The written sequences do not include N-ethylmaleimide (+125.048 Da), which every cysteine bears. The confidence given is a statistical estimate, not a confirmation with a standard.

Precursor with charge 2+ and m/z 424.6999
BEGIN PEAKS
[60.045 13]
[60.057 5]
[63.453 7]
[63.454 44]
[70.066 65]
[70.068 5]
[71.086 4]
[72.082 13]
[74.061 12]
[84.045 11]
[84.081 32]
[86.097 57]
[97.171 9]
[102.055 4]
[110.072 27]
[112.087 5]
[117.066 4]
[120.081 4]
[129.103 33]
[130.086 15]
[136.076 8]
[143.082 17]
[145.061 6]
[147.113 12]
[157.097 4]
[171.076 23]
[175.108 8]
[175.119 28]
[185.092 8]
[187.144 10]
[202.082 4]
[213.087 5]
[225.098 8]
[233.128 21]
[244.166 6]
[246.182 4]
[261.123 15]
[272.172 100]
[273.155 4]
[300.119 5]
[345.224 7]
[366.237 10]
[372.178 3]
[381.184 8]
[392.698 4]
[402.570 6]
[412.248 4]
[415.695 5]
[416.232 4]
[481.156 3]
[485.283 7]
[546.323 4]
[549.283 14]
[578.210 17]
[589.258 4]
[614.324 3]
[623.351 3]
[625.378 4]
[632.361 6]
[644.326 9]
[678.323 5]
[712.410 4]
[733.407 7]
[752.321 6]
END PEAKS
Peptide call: (+26.02)-SGEGM(+15.99)GIR
Confidence: very low, 35%
Not ruled out: other, moderate, 65%
Interpreted peaks: 175.12 (y1), 345.22 (y3), 549.28 (y5), 678.32 (y6), 171.08 (b2), 300.12 (b3), 485.28 (y5-CH4SO), 614.32 (y6-CH4SO), 143.08 (a2), 415.70 (parent-H2O²⁺), 60.05 (immonium S), 84.05 (immonium E-H2O), 86.10 (immonium L/I), 102.06 (immonium E), 112.09 (immonium R-NH3)

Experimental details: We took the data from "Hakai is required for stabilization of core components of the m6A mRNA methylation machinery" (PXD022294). Sampled organism(s): Drosophila melanogaster. Conditions of this sample: strain: S2R+; material: cells; genotype: control knockdown (lacZ dsRNA). Digestion: trypsin. The peptide ions were fragmented by HCD; the mass spectrometer was Q Exactive Plus.